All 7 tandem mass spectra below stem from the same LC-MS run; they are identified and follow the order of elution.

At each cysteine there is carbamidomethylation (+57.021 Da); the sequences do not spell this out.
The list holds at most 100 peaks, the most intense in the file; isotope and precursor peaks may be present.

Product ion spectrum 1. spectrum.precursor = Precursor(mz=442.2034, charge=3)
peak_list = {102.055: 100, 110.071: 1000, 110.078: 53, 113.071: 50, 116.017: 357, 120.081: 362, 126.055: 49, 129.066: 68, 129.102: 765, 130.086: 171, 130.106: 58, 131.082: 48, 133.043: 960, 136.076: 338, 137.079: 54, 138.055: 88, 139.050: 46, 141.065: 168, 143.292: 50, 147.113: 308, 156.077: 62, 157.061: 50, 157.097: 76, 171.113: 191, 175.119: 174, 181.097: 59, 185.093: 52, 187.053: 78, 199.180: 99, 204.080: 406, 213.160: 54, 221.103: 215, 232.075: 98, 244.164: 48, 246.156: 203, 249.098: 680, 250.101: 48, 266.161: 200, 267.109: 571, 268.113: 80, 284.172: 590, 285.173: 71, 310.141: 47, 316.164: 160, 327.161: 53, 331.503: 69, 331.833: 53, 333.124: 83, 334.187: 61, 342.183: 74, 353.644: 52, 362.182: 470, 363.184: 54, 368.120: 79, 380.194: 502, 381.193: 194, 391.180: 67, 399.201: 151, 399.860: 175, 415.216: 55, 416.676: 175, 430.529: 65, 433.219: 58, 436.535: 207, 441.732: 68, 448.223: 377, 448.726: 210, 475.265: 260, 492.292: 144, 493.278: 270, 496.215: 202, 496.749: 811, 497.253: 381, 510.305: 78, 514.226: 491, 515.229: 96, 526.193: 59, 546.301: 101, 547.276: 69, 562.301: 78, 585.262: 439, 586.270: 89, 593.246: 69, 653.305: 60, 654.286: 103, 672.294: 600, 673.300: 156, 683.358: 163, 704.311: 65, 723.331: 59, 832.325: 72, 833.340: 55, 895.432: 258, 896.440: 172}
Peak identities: y(1) +K 147.113 | y(2) +H 284.172 | y(3) +D 399.201 | y(4) +D 514.226 | y(5) +A 585.262 | y(6) +S 672.294 | y(7) +C 832.325 | b(2) +EH 267.109 | b(3) +I 380.194 | b(4) +L 493.278 | b(5) +C 653.305 | b(5)(2+) 327.161 | y(1)-H2O 129.102 | y(1)-NH3 130.086 | y(2)-H2O 266.161 | y(3)-H2O 381.193 | y(4)-H2O 496.215 | y(6)-H2O 654.286 | b(2)-H2O 249.098 | b(3)-H2O 362.182 | b(4)-H2O 475.265 | a(1) 102.055 | internal-DDH 368.120 | imm H 110.071 | imm C(cam) 133.043 | y(1)-H2O M+1 130.106 | b(2)-H2O M+1 250.101 | b(2) M+1 268.113 | y(2) M+1 285.173 | b(3)-H2O M+1 363.184 | y(4) M+1 515.229 | y(5) M+1 586.270 | y(6) M+1 673.300
Interpretation: EHILCSADDHK (0.99)

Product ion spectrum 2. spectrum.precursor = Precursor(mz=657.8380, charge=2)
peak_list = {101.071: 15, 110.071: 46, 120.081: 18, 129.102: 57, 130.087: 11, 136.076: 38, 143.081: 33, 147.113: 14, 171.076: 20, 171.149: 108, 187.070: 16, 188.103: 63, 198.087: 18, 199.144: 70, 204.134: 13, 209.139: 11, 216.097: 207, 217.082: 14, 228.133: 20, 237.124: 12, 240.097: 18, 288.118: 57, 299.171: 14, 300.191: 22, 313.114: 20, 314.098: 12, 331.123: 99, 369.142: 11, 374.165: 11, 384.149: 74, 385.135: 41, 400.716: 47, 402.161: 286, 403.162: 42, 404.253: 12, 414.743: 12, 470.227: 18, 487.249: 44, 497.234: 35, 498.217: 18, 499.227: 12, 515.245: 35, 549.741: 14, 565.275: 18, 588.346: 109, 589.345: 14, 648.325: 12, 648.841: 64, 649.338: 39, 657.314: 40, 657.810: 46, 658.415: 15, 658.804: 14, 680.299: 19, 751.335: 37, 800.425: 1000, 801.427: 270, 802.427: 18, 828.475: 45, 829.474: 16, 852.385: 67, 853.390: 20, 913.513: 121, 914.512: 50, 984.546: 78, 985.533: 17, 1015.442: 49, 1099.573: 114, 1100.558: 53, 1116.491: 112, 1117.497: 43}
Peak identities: y(6) 588.346 | y(8) +PD 800.425 | y(8)(2+) 400.716 | y(9) +L 913.513 | y(10) +A 984.546 | y(11) +D 1099.573 | b(2) +NT 216.097 | b(3) +D 331.123 | b(4) +A 402.161 | b(5) +L 515.245 | b(2)-H2O 198.087 | b(3)-H2O 313.114 | b(3)-NH3 314.098 | b(4)-H2O 384.149 | b(4)-NH3 385.135 | b(5)-H2O 497.234 | b(5)-NH3 498.217 | a(2) 188.103 | a(4) 374.165 | a(5) 487.249 | internal-AA 143.081 | internal-DA 187.070 | internal-TD 217.082 | internal-TDA 288.118 | b(4) M+1 403.162 | y(6) M+1 589.345 | y(8) M+1 801.427 | y(8) M+2 802.427 | y(9) M+1 914.512
Interpretation: NTDALPDAAAVTR (0.90)
Likely also present: VVTYTADEGGFR, 2+, precursor 657.82. Ions: b(2) 199.144 | b(3) 300.191 | y(5) 565.275 | y(6) 680.299 | y(7) 751.335 | y(8) 852.385 | y(9) 1015.442 | y(10) 1116.491

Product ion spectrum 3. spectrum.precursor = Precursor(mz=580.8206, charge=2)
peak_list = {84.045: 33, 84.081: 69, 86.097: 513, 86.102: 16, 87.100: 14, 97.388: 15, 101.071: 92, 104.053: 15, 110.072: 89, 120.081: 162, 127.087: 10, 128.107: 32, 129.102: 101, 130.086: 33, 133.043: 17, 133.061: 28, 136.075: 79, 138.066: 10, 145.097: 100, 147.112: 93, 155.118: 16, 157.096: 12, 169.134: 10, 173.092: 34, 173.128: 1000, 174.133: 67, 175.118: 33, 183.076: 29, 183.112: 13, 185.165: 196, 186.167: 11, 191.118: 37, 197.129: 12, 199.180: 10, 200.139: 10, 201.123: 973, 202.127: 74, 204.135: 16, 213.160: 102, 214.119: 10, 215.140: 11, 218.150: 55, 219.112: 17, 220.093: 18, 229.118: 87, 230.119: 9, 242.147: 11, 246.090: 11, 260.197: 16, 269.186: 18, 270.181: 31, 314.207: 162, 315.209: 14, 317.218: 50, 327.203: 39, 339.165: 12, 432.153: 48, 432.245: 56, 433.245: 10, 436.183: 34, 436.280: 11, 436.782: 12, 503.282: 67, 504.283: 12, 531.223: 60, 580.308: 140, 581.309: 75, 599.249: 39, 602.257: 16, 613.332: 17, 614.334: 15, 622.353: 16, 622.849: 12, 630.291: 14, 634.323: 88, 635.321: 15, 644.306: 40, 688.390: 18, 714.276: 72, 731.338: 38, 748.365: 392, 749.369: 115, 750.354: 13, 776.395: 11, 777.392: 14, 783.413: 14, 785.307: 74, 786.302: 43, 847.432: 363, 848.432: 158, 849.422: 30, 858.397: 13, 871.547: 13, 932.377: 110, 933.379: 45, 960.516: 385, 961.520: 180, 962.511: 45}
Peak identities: y(1) +K 147.112 | y(2) +A 218.150 | y(3) +V 317.218 | y(4) +D 432.245 | y(5) +A 503.282 | y(6) +M 634.323 | y(7) +N 748.365 | y(8) +V 847.432 | y(9) +I 960.516 | b(2) +TV 201.123 | b(3) +I 314.207 | y(1)-H2O 129.102 | y(1)-NH3 130.086 | y(2)-H2O 200.139 | y(7)-NH3 731.338 | b(2)-H2O 183.112 | a(2) 173.128 | internal-VI-CO 185.165 | internal-VI 213.160 | internal-VN 214.119 | internal-NM 246.090 | internal-IVN 327.203 | internal-NMAD 432.153 | imm K-NH3 84.081 | imm L/I 86.097 | imm M 104.053 | imm L/I M+1 87.100 | a(2) M+1 174.133 | internal-VI-CO M+1 186.167 | b(2) M+1 202.127 | b(3) M+1 315.209 | y(4) M+1 433.245 | y(5) M+1 504.283 | y(6) M+1 635.321 | y(7) M+1 749.369 | y(8) M+1 848.432 | y(9) M+1 961.520
Interpretation: TVIVNMADVAK (0.99)

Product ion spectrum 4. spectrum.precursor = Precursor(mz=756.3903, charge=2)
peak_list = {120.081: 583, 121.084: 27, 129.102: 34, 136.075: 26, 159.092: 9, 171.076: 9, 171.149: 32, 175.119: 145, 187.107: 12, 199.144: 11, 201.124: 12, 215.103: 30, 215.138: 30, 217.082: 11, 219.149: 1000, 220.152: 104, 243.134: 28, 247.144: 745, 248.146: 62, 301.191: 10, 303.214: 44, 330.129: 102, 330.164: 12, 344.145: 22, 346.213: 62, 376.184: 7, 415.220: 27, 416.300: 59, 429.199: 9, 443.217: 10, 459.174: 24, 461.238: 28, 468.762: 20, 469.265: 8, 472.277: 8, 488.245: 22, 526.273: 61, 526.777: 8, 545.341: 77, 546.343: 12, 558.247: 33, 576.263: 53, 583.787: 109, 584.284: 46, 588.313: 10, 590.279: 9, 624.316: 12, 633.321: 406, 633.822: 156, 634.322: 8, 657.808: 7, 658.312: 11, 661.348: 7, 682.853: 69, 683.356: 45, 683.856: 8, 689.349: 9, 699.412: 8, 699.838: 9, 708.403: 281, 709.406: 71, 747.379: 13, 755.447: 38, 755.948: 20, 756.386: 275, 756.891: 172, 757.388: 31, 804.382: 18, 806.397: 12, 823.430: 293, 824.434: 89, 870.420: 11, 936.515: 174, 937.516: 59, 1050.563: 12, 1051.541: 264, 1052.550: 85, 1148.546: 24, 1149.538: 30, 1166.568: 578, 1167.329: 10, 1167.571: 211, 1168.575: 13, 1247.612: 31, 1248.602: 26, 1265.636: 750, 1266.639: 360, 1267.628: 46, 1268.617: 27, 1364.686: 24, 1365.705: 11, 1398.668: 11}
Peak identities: y(1) +R 175.119 | y(2) +K 303.214 | y(3) +L 416.300 | y(4) +E 545.341 | y(5) +Y 708.403 | y(6) +D 823.430 | y(7) +I 936.515 | y(7)(2+) 468.762 | y(8) +D 1051.541 | y(8)(2+) 526.273 | y(9) +D 1166.568 | y(9)(2+) 583.787 | y(10) +V 1265.636 | y(10)(2+) 633.321 | y(11)(2+) +V 682.853 | b(2) +FV 247.144 | b(3) +V 346.213 | b(4) +D 461.238 | b(5) +D 576.263 | b(6) +I 689.349 | b(7) +D 804.382 | y(6)-NH3 806.397 | y(9)-H2O 1148.546 | y(9)-NH3 1149.538 | y(10)-H2O(2+) 624.316 | a(2) 219.149 | precursor-H2O(2+) 747.379 | precursor(2+) 756.386 | internal-VV-CO 171.149 | internal-VD-CO 187.107 | internal-VV 199.144 | internal-VD 215.103 | internal-EL-CO 215.138 | internal-EL 243.134 | internal-VDD 330.129 | internal-DDI 344.145 | internal-VVDD 429.199 | internal-DDID 459.174 | imm F 120.081 | imm Y 136.075 | imm F M+1 121.084 | a(2) M+1 220.152 | b(2) M+1 248.146 | y(7)(2+) M+1 469.265 | y(8)(2+) M+1 526.777 | y(4) M+1 546.343 | y(9)(2+) M+1 584.284 | y(10)(2+) M+1 633.822 | y(10)(2+) M+2 634.322 | y(11)(2+) M+1 683.356 | y(11)(2+) M+2 683.856 | y(5) M+1 709.406 | precursor(2+) M+1 756.891 | precursor(2+) M+2 757.388 | y(6) M+1 824.434 | y(7) M+1 937.516 | y(8) M+1 1052.550 | y(9) M+1 1167.571 | y(9) M+2 1168.575 | y(10) M+1 1266.639
Interpretation: FVVDDIDYELKR (0.99)

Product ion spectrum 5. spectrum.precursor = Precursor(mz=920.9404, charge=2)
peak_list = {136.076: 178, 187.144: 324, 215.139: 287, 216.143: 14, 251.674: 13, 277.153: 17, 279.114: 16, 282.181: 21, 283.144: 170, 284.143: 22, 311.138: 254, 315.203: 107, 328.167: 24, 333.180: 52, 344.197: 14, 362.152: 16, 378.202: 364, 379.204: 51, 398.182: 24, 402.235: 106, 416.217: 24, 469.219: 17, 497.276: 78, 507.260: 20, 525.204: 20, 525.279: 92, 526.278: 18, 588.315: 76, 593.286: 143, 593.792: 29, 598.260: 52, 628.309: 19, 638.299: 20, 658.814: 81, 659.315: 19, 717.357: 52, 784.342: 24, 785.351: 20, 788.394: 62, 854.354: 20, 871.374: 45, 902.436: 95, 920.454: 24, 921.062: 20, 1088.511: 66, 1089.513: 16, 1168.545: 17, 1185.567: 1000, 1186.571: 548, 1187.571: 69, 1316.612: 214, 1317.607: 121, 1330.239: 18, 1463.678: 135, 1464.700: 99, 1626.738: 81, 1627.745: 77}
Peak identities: y(3) +PAK 315.203 | y(4) +S 402.235 | y(5) +W 588.315 | y(6) +E 717.357 | y(7) +A 788.394 | y(8) +N 902.436 | y(9) +W 1088.511 | y(10) +P 1185.567 | y(10)(2+) 593.286 | y(11) +M 1316.612 | y(11)(2+) 658.814 | y(12) +F 1463.678 | y(13) +Y 1626.738 | b(2) +TI 215.139 | b(3) +Y 378.202 | y(10)-NH3 1168.545 | b(4)-H2O 507.260 | b(5)-H2O 638.299 | a(2) 187.144 | internal-IY 277.153 | internal-FM 279.114 | internal-YF-CO 283.144 | internal-YF 311.138 | internal-PWN 398.182 | internal-PWNA 469.219 | internal-PWNAE 598.260 | internal-PWNAEW 784.342 | imm Y 136.076 | b(2) M+1 216.143 | b(3) M+1 379.204 | y(10)(2+) M+1 593.792 | y(11)(2+) M+1 659.315 | internal-PWNAEW M+1 785.351 | y(9) M+1 1089.513 | y(10) M+1 1186.571 | y(10) M+2 1187.571 | y(11) M+1 1317.607 | y(13) M+1 1627.745
Interpretation: TIYFMPWNAEWSPAK (0.99)

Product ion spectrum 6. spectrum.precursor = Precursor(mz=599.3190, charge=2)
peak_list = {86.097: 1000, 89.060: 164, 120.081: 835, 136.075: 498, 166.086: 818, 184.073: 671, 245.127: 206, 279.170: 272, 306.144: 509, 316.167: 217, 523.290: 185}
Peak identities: y(1) +F 166.086 | y(2) +L 279.170 | y(4) +PF 523.290 | b(3) +AAY 306.144 | internal-PF 245.127 | internal-APF 316.167 | imm L/I 86.097 | imm F 120.081 | imm Y 136.075
Interpretation: AAYVAQAPFLF (0.90)

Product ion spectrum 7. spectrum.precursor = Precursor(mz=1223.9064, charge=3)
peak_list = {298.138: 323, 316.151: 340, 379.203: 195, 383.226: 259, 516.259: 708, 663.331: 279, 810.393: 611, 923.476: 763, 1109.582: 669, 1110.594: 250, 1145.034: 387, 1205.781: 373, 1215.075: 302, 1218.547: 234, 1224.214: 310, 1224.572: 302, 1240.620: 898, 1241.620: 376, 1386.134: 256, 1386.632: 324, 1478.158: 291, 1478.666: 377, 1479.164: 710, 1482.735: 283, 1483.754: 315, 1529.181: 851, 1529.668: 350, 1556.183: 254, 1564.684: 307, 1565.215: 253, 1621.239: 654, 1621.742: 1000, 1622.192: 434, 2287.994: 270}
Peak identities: y(3) +TMK 379.203 | y(4) +H 516.259 | y(5) +F 663.331 | y(6) +F 810.393 | y(7) +L 923.476 | y(9) +SV 1109.582 | y(10) +M 1240.620 | y(12) +EI 1482.735 | y(27)(2+) 1478.158 | y(30)(2+) +NAT 1621.239 | b(3) +IDS 316.151 | b(3)-H2O 298.138 | y(9) M+1 1110.594 | y(10) M+1 1241.620 | y(27)(2+) M+1 1478.666 | y(27)(2+) M+2 1479.164 | y(30)(2+) M+1 1621.742
Interpretation: IDSINATNASNSGHPTSCASMAEIMSVLFFHTMK (0.90)

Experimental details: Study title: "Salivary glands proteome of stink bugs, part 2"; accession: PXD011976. The biological source of the sample is Nezara viridula. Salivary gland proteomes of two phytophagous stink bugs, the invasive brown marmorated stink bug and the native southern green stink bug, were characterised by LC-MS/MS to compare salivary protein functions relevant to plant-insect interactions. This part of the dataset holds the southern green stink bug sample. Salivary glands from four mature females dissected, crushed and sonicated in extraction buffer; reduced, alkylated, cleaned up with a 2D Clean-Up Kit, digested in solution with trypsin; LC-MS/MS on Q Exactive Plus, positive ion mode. Recorded for this sample: material: salivary glands; sex and stage: mature female; extract: soluble protein extract, trypsin digest. The peptides come from proteins digested with trypsin. The mass spectrometer used for acquisition was Q Exactive Plus.